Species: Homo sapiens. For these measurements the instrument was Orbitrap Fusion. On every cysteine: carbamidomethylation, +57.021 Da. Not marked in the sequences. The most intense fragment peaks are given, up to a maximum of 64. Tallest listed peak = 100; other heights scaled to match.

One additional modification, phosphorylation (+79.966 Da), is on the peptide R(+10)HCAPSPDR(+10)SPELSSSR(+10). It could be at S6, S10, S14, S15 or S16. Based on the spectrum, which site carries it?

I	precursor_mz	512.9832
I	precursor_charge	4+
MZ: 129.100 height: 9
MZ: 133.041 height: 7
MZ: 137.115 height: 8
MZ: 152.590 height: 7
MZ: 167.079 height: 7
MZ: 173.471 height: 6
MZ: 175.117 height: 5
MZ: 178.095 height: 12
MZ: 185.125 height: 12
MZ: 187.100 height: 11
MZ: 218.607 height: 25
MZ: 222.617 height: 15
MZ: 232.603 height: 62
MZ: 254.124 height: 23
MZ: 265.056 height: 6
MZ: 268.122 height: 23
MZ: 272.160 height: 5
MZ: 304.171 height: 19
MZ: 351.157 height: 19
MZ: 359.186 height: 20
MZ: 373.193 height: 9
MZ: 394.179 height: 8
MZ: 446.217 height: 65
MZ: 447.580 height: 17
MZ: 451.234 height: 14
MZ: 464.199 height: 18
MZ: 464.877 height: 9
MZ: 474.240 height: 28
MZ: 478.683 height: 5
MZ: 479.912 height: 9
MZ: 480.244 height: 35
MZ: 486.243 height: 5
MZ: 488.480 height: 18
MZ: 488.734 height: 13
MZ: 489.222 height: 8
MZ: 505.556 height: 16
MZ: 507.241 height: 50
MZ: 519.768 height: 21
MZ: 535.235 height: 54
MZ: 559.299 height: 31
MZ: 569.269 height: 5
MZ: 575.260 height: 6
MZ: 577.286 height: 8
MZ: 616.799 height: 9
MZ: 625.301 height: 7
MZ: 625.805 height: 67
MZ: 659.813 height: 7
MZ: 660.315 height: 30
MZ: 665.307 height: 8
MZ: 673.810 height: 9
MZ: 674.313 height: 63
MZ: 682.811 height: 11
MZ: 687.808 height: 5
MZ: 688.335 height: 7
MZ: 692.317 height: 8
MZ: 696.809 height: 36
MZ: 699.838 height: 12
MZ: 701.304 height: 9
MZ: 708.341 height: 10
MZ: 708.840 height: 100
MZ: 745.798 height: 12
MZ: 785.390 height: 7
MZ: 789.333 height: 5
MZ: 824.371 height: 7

When tested against y9(2+) at 519.768, y10(2+) at 577.286 and y11(2+) at 625.805, the placement at S6 holds and the placement at S10 does not. Take y4 at 446.217, y5 at 559.299 and y11(2+) at 625.805: this evidence fits S6 and not S14. The assignment to S6 agrees with y4 at 446.217, y5 at 559.299 and y11(2+) at 625.805, while the assignment to S15 does not. Modified at S6: R(+10)HCAPS(ph)PDR(+10)SPELSSSR(+10).

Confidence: almost certain, 98%
Peak assignments: 185.125 y1 +R(+10), 359.186 y3 +SS, 446.217 y4 +S, 559.299 y5 +L, 688.335 y6 +E, 785.390 y7 +P, 519.768 y9(2+) +R(+10)S, 577.286 y10(2+) +D, 625.805 y11(2+) +P, 505.556 y13(3+) +PS(ph), 304.171 b2 +R(+10)H, 152.590 b2(2+), 464.199 b3 +C, 232.603 b3(2+), 535.235 b4 +A, 268.122 b4(2+), 745.798 b12(2+), 616.799 y11-H2O(2+), 660.315 y12-H3PO4(2+), 708.840 y13-H3PO4(2+), 824.371 y15-H3PO4(2+), 701.304 b6-H3PO4, 351.157 b6-H3PO4(2+), 696.809 b12-H3PO4(2+), 507.241 a4, 488.480 precursor-H3PO4(4+), 265.056 internal PS(ph), 480.244 internal R(+10)SPE, 692.317 internal PDR(+10)SPE, 133.041 imm C(cam), 488.734 precursor-H3PO4(4+) M+1